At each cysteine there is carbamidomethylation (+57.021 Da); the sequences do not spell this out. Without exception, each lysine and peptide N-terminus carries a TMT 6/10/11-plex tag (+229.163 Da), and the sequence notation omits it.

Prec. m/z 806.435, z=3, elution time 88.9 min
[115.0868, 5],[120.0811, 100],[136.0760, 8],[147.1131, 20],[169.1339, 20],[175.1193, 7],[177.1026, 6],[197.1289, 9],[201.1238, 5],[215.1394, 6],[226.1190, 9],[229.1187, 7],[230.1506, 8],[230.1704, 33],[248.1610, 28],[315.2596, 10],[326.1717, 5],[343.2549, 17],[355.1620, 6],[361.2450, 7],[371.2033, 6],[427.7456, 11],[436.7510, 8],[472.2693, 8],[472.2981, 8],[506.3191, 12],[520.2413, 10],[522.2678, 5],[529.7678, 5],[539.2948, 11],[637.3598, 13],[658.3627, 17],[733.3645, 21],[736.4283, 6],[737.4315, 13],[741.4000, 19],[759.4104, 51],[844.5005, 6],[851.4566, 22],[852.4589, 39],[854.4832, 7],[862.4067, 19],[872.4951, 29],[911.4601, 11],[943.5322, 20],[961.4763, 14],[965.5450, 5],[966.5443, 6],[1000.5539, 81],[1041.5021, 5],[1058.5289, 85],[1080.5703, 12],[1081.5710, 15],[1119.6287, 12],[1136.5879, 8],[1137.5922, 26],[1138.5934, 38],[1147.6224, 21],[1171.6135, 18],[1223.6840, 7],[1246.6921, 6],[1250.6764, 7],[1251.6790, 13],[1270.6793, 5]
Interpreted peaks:
120.0811  imm F
169.1339  int(PV-CO)
197.1289  int(PV)
201.1238  int(VE-CO)
215.1394  int(TL)
226.1190  int(PQ)
229.1187  int(VE)
230.1704  cleaved tag
315.2596  a1+
326.1717  int(PVE)
343.2549  b1+
355.1620  int(PQE)
472.2981  b2+
520.2413  y4+
529.7678  y9++
539.2948  int(PVEGR)
658.3627  b4+
733.3645  y6+
741.4000  b5-H2O+
759.4104  b5+
844.5005  a6+
854.4832  b6-H2O+
862.4067  y7+
872.4951  b6+
943.5322  b7+
961.4763  y8+
1000.5539  b8+
1041.5021  y9-NH3+
1058.5289  y9+
1119.6287  a9+
1147.6224  b9+
1171.6135  y10+
1246.6921  b10+
1270.6793  y11+
Proposed peptide: IEGETLAGFVLPVEGRPQEF
Estimated confidence: near certain, 99%
Not ruled out: none
Modified residues: only the fixed ones; Elemental formula: C108[13C]4H174N25[15N]O33; Theoretical neutral mass: 2416.2841 Da; Intensity explained: 65%; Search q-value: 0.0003; Measured neutral mass: 2416.283 Da; Termini: one end was not made by the enzyme; Order taken from the database: G3-E4, G15-R16, P17-F20

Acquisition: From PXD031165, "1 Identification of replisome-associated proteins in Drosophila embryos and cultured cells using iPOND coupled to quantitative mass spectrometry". The biological material was derived from Drosophila melanogaster. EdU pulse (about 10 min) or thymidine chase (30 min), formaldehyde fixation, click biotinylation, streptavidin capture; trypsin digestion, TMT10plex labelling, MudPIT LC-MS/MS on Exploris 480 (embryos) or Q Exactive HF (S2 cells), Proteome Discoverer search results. Recorded for this sample: extract: iPOND streptavidin pull-down of EdU-labelled nascent chromatin; multiplexed conditions: EdU pulse and thymidine chase replicates. Digested with trypsin. Fragment ions were generated by HCD.